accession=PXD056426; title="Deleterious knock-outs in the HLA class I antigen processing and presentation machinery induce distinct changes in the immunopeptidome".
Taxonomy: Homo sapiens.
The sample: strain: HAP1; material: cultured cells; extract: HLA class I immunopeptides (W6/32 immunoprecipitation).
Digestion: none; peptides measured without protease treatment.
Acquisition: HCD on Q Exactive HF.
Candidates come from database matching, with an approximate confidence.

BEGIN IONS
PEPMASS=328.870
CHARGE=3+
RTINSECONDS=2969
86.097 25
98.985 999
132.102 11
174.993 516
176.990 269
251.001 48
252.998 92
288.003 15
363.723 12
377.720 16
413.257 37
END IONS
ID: REALRGAVL (prob. 90%)
Modifications: none
Matched intensity: 3%
Bonds covered: 2 of 8
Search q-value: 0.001
Protein: E3 ubiquitin-protein ligase RNF220 (RNF220, Q5VTB9)
Taxon: Homo sapiens
Order not fixed by the main ion series: R1-A7
Fragment annotation: {"86.10": "imm(L/I)", "132.10": "y1", "377.72": "b7++"}